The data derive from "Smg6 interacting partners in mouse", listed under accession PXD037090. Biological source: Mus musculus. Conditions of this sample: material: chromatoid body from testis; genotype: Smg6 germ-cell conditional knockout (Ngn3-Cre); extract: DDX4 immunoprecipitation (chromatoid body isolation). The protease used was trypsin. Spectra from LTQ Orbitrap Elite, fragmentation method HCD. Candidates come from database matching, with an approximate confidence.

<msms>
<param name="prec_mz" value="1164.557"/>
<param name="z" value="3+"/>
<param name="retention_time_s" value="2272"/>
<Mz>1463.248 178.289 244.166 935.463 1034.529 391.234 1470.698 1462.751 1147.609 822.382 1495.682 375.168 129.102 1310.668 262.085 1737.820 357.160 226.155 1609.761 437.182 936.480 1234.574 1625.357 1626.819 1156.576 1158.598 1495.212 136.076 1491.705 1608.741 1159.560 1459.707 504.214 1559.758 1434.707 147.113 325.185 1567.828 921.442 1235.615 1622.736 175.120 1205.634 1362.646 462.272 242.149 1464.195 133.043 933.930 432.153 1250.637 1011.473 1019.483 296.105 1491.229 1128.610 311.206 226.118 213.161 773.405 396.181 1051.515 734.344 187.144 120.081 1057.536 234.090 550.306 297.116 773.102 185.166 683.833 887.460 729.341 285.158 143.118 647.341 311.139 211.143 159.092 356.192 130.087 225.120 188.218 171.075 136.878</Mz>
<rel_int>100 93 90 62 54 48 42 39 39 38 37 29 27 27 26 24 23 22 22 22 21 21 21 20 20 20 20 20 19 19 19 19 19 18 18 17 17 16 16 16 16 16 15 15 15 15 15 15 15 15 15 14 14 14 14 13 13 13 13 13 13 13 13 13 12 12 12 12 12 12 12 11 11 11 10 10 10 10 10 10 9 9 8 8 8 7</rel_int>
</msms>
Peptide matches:
1. C[Carbamidomethyl]TLEAGAMTFHYIIEQGVC[Carbamidomethyl]YLVLC[Carbamidomethyl]EAAFPK (prob. 99%)
PTMs: carbamidomethylation on C1, carbamidomethylation on C19 and carbamidomethylation on C24
Calculated monoisotopic mass: 3490.6434 Da
Source protein: Vesicle-trafficking protein SEC22b (Sec22b, O08547)
Taxon: Mus musculus
Precursor neutral mass: 3490.649 Da
Fragment annotation: 120.081 -> imm F, 129.102 -> y1-H2O, 130.087 -> y1-NH3, 133.043 -> a1, 136.076 -> imm Y, 147.113 -> y1, 185.166 -> internal LV-CO, 213.161 -> internal LV, 226.155 -> y2-H2O, 234.090 -> a2, 244.166 -> y2, 262.085 -> b2, 285.158 -> internal QGV, 357.160 -> b3-H2O, 375.168 -> b3, 391.234 -> y3, 432.153 -> internal C[Carbamidomethyl]EAA, 437.182 -> internal C[Carbamidomethyl]YL, 462.272 -> y4, 504.214 -> b4, 647.341 -> y11-NH3++, 822.382 -> y7, 933.930 -> y16-NH3++, 935.463 -> y8, 1011.473 -> b18++, 1034.529 -> y9, 1147.609 -> y10, 1310.668 -> y11, 1470.698 -> y12, 1495.682 -> b13, 1608.741 -> b14, 1609.761 -> y14-NH3, 1626.819 -> y14, 1737.820 -> b15